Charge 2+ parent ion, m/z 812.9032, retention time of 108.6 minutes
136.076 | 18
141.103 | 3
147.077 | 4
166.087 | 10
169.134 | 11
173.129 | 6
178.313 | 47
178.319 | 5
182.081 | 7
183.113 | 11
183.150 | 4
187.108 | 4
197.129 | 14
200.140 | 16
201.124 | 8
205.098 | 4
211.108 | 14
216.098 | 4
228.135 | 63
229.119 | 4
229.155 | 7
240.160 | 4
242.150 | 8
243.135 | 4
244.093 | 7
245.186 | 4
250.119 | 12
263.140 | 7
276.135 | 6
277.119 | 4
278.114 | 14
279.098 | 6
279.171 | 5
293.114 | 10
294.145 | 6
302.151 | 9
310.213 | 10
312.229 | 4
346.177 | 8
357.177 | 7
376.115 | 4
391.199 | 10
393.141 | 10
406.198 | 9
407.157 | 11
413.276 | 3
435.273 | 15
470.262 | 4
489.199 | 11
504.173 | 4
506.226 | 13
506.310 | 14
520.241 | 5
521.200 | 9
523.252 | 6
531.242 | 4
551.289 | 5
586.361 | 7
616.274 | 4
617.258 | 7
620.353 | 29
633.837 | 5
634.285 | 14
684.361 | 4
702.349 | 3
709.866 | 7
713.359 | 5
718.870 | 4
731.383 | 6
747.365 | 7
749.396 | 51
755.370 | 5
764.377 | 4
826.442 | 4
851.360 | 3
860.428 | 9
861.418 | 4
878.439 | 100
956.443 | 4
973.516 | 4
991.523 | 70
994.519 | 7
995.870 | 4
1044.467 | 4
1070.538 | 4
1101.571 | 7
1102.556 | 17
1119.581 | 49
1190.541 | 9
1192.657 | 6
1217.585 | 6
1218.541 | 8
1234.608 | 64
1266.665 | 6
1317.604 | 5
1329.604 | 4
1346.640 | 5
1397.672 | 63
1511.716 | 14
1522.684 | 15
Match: INYDQLEENARLF
Probability correct: 0.99
PTMs: none
Molecular formula: C72H109N19O24
Precursor error: +1.6 ppm
Share of listed intensity explained: 70%
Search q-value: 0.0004
Order not shown by the fragments: none
Peaks accounted for:
ion	m/z
immonium Y	136.076
y1	166.087
a2	200.140
b2-NH3	211.108
internal DQ-CO	216.098
b2	228.135
internal QL	242.150
internal LE	243.135
internal DQ	244.093
internal NY-CO	250.119
internal NY	278.114
internal YD	279.098
y2	279.171
internal DQL	357.177
b3	391.199
internal NYD	393.141
internal YDQ	407.157
y3	435.273
b4-NH3	489.199
b4	506.226
y4	506.310
internal YDQL	520.241
internal NYDQ	521.200
y9-H2O^2	551.289
b5-H2O	616.274
b5-NH3	617.258
y5	620.353
b5	634.285
y6-H2O	731.383
b6	747.365
y6	749.396
y7-H2O	860.428
y7-NH3	861.418
y7	878.439
y8-H2O	973.516
y8	991.523
y9-H2O	1101.571
y9-NH3	1102.556
y9	1119.581
b10	1190.541
y10-NH3	1217.585
y10	1234.608
b11-NH3	1329.604
b11	1346.640
y11	1397.672
y12	1511.716

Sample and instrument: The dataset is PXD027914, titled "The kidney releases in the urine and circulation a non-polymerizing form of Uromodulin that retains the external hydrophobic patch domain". The sample was taken from Homo sapiens. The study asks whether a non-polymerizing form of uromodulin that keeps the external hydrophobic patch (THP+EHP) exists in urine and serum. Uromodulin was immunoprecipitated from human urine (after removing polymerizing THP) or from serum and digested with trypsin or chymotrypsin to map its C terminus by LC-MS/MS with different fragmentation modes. Sample conditions: method: Orbitrap Fusion Lumos, chymotrypsin digest, EThcD. Cleavage enzyme: chymotrypsin. Fragmentation used: HCD.